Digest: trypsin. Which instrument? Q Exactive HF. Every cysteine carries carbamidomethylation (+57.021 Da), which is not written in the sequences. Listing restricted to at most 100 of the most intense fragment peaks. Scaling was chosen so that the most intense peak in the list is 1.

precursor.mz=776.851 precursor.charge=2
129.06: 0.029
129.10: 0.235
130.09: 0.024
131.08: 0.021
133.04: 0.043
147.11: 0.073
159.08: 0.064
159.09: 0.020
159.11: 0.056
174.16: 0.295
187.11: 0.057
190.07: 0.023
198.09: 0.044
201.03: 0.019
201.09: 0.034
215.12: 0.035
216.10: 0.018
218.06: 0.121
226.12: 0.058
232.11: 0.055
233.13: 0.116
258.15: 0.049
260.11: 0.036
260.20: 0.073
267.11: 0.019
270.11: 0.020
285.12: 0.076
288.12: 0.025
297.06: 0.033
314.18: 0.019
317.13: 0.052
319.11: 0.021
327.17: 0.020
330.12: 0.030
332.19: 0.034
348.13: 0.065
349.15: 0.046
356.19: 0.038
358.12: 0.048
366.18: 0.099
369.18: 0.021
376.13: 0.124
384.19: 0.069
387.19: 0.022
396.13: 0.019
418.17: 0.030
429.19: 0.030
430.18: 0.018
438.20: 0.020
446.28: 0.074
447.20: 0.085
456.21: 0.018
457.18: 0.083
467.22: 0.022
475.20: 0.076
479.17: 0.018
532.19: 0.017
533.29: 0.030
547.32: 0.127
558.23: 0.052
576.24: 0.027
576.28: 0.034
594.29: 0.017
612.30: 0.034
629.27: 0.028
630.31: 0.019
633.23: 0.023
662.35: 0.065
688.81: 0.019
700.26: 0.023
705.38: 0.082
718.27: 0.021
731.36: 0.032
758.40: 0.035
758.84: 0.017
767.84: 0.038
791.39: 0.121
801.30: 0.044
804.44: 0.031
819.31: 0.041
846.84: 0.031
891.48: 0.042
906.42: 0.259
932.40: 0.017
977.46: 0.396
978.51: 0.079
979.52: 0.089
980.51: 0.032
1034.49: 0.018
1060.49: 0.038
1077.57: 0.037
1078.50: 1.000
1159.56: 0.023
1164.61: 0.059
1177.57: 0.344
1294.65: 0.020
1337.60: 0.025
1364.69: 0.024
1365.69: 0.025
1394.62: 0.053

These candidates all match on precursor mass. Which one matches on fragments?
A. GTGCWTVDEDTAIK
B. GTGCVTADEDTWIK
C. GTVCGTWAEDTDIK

GTGCVTADEDTWIK, candidate B. Counting the matched b and y ions gives 9 for A, 17 for B and 11 for C.

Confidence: secure, 99%
Fragment assignments:
ion	m/z
y9	1078.50
y8	977.46
y10	1177.57
y7	906.42
y4	547.32
b4	376.13
y6	791.39
a5	447.20
b5-H2O	457.18
b5	475.20
y3	446.28
y1	147.11
y2	260.20
y5	662.35
a4	348.13
b2	159.08
y12	1394.62
b6-H2O	558.23
int GCV	317.13
b4-H2O	358.12
b3-H2O	198.09
p-H2O^2	767.84
y9-H2O	1060.49
int TGCV	418.17
b7-H2O	629.27
b6	576.24
y11	1337.60
int TAD	288.12
y1-NH3	130.09
y10-H2O	1159.56
int VTAD	387.19
a2	131.08
int TGC	319.11
int TAD-H2O	270.11
imm. W	159.09
y12-H2O^2	688.81
b3	216.10